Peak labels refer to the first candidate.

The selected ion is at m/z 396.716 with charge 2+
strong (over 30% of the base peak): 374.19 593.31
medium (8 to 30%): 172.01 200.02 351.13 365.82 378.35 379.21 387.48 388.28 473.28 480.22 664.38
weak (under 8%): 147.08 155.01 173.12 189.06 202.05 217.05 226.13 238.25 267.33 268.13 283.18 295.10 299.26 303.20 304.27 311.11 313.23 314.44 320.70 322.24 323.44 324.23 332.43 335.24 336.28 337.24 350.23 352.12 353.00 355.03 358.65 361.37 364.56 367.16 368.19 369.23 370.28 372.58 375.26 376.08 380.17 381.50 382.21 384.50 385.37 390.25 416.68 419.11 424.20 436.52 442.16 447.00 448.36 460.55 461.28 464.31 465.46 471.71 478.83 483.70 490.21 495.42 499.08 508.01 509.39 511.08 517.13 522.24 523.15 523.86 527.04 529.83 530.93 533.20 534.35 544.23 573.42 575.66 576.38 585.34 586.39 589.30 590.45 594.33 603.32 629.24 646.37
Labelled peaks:
351.13 y3
480.22 y4
593.31 y5
664.38 y6
200.02 b2
313.23 b3
442.16 b4
424.20 b4-H2O
172.01 a2
387.48 parent-H2O²⁺
594.33 y5+i
Assignment: (+57.02)-AAIEGFK [75%]
Observed mass: 791.417 Da

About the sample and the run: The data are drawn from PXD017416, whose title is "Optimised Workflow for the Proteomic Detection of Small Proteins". The sample was obtained from Bacillus subtilis subsp. subtilis str. 168. Sample conditions: strain: 168 trp+; material: cells; extract: Lys-C digest; method: LTQ Orbitrap Elite, CID. Fragmentation = CID. Expect fragment mass errors of up to 0.5 m/z.